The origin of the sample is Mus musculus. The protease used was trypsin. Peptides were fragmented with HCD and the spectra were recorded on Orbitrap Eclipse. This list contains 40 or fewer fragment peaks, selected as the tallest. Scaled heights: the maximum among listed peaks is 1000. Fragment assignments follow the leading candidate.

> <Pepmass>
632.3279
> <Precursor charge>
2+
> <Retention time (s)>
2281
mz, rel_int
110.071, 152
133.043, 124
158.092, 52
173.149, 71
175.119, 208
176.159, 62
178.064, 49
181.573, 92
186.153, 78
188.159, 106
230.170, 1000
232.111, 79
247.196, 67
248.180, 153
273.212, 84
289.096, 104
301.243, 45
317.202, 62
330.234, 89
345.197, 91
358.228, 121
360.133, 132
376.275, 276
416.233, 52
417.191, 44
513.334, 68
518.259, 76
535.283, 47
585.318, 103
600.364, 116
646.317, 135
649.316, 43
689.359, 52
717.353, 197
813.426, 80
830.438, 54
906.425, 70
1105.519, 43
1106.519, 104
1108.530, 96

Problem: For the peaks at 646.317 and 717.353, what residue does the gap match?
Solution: For a gap of 71.036, the match is alanine (A), with residue mass 71.037.

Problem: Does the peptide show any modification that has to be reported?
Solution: Yes, the peptide bears a TMT 6/10/11-plex tag on the N-terminus, carbamidomethylation on C2 and carbamidomethylation on C6.

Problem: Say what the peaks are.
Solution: 175.119 [y(1) +R], 906.425 [y(7)], 358.228 [b(1) +(tmt)-Q], 518.259 [b(2) +C(cam)], 646.317 [b(3) +Q], 717.353 [b(4) +A], 830.438 [b(5) +L], 158.092 [y(1)-NH3], 417.191 [y(3)-NH3], 330.234 [a(1)], 689.359 [a(4)], 360.133 [int C(cam)QA], 133.043 [imm(C(cam))], 230.170 [tag ion]

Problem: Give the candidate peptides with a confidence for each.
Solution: {"(tmt)-QC(cam)QALC(cam)VR": "99%"}

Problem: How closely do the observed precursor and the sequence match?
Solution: The m/z should be 632.3286 in theory, so the error is -1.1 ppm.

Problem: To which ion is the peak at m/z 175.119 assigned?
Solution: What appears at m/z 175.119 is y(1), namely the last residue (R), charge 1+.